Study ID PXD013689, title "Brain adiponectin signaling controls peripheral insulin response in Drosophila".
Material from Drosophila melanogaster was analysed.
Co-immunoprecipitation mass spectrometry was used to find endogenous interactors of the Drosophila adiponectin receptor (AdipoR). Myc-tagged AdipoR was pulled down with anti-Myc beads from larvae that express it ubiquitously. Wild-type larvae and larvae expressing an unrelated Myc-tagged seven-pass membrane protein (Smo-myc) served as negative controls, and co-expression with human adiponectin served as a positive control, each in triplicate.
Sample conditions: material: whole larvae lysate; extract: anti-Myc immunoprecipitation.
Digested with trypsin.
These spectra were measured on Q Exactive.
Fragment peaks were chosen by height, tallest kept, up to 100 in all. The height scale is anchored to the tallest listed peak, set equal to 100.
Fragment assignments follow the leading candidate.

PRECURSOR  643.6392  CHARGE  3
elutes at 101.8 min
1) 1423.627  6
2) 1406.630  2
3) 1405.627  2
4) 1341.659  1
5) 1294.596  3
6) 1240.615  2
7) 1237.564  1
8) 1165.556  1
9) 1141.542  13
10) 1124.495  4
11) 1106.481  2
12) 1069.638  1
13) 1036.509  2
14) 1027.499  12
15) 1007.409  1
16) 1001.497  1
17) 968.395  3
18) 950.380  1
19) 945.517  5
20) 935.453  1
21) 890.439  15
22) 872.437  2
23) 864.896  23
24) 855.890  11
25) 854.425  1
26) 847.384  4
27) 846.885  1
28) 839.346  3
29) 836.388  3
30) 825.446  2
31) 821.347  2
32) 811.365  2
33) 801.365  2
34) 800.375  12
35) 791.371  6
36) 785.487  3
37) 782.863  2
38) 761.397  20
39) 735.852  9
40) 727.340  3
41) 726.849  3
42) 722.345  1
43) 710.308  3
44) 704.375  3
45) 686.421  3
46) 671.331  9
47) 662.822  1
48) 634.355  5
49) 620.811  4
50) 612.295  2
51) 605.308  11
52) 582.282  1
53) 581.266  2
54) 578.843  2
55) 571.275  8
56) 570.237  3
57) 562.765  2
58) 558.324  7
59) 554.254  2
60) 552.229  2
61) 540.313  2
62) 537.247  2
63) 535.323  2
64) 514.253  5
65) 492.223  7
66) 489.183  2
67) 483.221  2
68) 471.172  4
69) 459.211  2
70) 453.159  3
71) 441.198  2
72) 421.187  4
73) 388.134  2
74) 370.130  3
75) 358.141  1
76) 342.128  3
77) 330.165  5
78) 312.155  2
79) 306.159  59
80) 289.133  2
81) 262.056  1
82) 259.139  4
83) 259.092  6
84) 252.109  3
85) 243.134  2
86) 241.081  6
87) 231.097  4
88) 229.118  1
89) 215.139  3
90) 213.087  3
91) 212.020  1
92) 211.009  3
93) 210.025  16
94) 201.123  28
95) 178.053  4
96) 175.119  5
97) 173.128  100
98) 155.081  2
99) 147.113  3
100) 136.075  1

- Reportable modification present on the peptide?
  Modifications to report: none.

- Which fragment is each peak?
  175.119 -> y1 | 306.159 -> y2 | 421.187 -> y3 | 492.223 -> y4 | 605.308 -> y5 | 704.375 -> y6 | 761.397 -> y7 | 890.439 -> y8 | 1027.499 -> y9 | 514.253 -> y9²⁺ | 1141.542 -> y10 | 571.275 -> y10²⁺ | 1240.615 -> y11 | 620.811 -> y11²⁺ | 1341.659 -> y12 | 671.331 -> y12²⁺ | 735.852 -> y13²⁺ | 800.375 -> y14²⁺ | 864.896 -> y15²⁺ | 201.123 -> b2 | 330.165 -> b3 | 459.211 -> b4 | 289.133 -> y2-NH3 | 872.437 -> y8-H2O | 562.765 -> y10-NH3²⁺ | 612.295 -> y11-NH3²⁺ | 662.822 -> y12-NH3²⁺ | 726.849 -> y13-H2O²⁺ | 727.340 -> y13-NH3²⁺ | 791.371 -> y14-H2O²⁺ | 855.890 -> y15-H2O²⁺ | 312.155 -> b3-H2O | 441.198 -> b4-H2O | 570.237 -> b5-H2O | 173.128 -> a2 | 213.087 -> int ET-H2O | 215.139 -> int LE-CO | 231.097 -> int ET | 241.081 -> int EE-H2O | 243.134 -> int LE | 252.109 -> int NH | 259.092 -> int EE | 388.134 -> int EEE | 489.183 -> int EEET

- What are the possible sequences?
  SLEEETVNHEGVLADMR
Match probability: 99%
Alternative assignments: none

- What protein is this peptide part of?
  Myosin heavy chain, non-muscle (zip, Q99323), residues 1266 to 1282 (shared; other genes: 1).

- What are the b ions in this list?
  b2, b3 and b4.

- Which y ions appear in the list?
  y1, y2, y3, y4, y5, y6, y7, y8, y9, y10, y11, y12, y13, y14 and y15.